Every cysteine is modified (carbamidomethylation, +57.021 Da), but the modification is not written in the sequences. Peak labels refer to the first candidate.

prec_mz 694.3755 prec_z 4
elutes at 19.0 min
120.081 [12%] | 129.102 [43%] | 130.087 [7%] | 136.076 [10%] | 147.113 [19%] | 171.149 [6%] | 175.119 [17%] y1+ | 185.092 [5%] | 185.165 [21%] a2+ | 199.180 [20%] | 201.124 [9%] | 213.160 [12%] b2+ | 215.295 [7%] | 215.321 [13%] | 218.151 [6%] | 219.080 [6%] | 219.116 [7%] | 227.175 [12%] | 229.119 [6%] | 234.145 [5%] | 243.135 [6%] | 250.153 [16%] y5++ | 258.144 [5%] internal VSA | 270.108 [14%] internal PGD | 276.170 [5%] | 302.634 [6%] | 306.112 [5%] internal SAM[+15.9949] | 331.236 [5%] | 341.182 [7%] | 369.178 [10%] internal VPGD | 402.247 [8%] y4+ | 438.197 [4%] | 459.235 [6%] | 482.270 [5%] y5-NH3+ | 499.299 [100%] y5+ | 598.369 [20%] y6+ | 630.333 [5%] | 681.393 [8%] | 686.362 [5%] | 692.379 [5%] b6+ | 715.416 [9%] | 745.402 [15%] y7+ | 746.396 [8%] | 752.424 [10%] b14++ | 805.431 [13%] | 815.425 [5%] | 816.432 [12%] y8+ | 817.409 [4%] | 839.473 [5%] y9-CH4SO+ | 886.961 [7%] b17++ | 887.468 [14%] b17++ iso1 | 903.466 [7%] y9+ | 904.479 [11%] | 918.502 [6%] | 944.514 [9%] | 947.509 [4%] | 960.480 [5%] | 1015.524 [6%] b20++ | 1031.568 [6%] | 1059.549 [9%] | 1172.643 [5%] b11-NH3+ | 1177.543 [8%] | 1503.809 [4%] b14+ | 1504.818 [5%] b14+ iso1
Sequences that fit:
  VLENVHIAANKNTVPGDVSAM[+15.9949]VPGGIR [0.90]
PTMs: oxidation on M21
Calculated mass: 2773.4545 Da
Share of listed intensity explained: 49%
Bond coverage: 11 of 26
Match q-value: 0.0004
From protein: Serine hydroxymethyltransferase (LOC100843106, I1GNI8)
Location: 400-426
Organism: Brachypodium distachyon
Neutral mass: 2773.473 Da
Residues the ladder does not order: V1-L2, E3-H6, I7-V14, P15-D17, G24-I26

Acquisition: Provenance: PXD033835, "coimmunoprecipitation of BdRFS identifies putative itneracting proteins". Sampled organism(s): Brachypodium distachyon. The proteins were cleaved with trypsin. Note that the data were acquired on Q Exactive HF with HCD fragmentation.